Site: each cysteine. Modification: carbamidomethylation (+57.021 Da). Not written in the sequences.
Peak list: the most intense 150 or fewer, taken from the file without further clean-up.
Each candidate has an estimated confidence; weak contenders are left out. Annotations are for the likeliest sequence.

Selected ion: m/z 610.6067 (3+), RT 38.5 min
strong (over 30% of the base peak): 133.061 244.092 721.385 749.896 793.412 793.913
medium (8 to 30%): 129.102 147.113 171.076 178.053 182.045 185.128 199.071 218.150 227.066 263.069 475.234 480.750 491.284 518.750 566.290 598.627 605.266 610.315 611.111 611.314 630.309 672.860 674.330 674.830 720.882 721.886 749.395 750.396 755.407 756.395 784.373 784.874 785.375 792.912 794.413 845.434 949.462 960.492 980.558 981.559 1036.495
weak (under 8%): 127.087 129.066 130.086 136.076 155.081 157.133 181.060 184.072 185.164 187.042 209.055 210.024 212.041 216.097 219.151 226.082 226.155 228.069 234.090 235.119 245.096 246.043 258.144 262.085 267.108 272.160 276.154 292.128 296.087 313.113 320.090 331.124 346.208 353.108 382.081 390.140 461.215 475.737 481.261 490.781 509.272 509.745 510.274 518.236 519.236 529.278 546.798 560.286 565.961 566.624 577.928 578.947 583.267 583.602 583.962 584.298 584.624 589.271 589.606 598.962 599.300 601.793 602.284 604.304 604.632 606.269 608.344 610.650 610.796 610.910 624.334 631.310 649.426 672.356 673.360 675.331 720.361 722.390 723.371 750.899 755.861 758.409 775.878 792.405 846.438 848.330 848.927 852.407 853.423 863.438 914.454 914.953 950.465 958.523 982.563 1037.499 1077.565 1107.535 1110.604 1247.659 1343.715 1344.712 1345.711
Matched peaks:
784.373 → y13++
784.874 → y13++ 13C
129.102 → y1-H2O+
674.330 → y11++
630.309 → y5+
845.434 → y7+
199.071 → b2-CH4SO+
674.830 → y11++ 13C
147.113 → y1+
785.375 → y13++ 13C2
263.069 → b2+
136.076 → immonium Y
589.271 → parent-CH4SO+++
755.861 → y12++
130.086 → y1-NH3+
589.606 → parent-CH4SO+++ 13C
846.438 → y7+ 13C
320.090 → b3+
631.310 → y5+ 13C
276.154 → y2+
758.409 → y6+
675.331 → y11++ 13C2
258.144 → y2-H2O+
958.523 → y8+
Best hit: DM[+15.9949]GYGNW[+31.9898]ISKPQEEK, less likely, 35%

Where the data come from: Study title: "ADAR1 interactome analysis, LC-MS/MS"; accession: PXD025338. Source organism: Homo sapiens. Sample conditions: strain: HEK-293T; material: cells. Digestion enzyme: trypsin. Recorded with HCD fragmentation (instrument: Q Exactive).